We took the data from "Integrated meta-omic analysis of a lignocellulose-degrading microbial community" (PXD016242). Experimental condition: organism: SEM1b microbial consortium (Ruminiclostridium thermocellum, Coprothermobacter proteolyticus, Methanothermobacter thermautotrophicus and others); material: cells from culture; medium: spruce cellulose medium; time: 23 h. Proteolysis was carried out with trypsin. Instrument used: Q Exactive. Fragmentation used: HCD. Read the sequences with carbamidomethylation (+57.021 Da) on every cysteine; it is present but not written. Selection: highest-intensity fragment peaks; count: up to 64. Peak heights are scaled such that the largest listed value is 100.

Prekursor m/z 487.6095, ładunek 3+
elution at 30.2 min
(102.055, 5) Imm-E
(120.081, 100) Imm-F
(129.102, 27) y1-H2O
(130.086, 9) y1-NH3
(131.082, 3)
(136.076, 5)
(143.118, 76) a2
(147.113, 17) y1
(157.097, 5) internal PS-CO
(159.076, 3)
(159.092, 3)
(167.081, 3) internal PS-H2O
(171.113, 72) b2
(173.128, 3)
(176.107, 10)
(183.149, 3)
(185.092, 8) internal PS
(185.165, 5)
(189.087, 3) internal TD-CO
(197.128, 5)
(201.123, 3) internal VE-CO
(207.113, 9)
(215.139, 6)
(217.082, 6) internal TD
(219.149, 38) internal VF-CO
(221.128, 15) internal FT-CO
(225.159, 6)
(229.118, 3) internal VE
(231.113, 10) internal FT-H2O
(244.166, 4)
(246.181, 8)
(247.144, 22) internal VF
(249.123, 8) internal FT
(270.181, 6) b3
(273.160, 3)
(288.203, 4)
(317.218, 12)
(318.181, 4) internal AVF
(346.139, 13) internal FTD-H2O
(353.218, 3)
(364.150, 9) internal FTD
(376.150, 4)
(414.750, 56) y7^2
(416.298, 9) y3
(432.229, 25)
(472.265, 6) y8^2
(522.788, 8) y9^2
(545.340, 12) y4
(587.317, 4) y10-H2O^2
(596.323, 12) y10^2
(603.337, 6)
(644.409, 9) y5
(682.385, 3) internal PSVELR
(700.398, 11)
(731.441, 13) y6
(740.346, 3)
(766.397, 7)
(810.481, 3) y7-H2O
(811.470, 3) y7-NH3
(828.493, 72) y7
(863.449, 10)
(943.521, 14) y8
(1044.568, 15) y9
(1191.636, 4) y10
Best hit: VAVFTDPSVELRK (prob. 99%)
Mods: none; Calculated monoisotopic mass: 1459.8035 Da; Explained intensity: 81%; Source protein: Conserved protein (MTH_1088, O27160); Location: 375-387; Taxon: Methanothermobacter thermautotrophicus; Neutral mass: 1459.807 Da; Residues whose order the peaks leave open: V1-A2, L11-R12